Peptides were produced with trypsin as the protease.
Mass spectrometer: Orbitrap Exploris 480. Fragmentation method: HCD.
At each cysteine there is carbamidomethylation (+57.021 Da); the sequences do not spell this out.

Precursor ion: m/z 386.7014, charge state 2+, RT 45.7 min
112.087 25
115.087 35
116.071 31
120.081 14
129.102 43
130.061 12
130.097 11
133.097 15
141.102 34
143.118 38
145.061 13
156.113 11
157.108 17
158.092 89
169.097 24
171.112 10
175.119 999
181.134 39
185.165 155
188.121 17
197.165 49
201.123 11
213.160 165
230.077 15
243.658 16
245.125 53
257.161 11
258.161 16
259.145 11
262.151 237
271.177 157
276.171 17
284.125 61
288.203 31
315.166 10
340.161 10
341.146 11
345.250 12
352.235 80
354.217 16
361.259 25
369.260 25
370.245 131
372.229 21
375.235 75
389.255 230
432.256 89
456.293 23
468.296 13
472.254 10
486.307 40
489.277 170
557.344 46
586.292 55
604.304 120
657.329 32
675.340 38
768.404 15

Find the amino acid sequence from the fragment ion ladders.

Precursor m/z = 386.7014, charge = 2+, neutral mass = 771.388 Da.

y ladder as read from the C-terminus, with water plus a proton (19.018) as the base:
y1 175.119: +156.101 = R
y2 262.151: +87.032 = S
y3 375.235: +113.084 = L/I
y4 432.256: +57.021 = G
y5 489.277: +57.021 = G
y6 604.304: +115.027 = D
y7 675.340: +71.036 = A
Last y -> MH+ (whole peptide): 97.06 = P

The b ladder begins at 1.007 (a proton) and is read from the N-terminus:
b2 169.097: +168.090 = a gap that fits A + P (order open)
b3 284.125: +115.028 = D
b4 341.146: +57.021 = G

PADGGISR, calculated mass 771.388 Da, is the peptide that was matched. Telling L from I takes more than these masses.

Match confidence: near certain
Matched peaks: 112.087 (R-NH3 immonium) | 141.102 (a2) | 143.118 (internal-GI-CO) | 157.108 (y1-H2O) | 158.092 (y1-NH3) | 169.097 (b2) | 171.112 (internal-GI) | 175.119 (y1) | 201.123 (internal-IS) | 230.077 (internal-DGG) | 245.125 (y2-NH3) | 262.151 (y2) | 284.125 (b3) | 315.166 (internal-GGIS) | 341.146 (b4) | 375.235 (y3) | 432.256 (y4) | 472.254 (y5-NH3) | 489.277 (y5) | 586.292 (y6-H2O) | 604.304 (y6) | 657.329 (y7-H2O) | 675.340 (y7)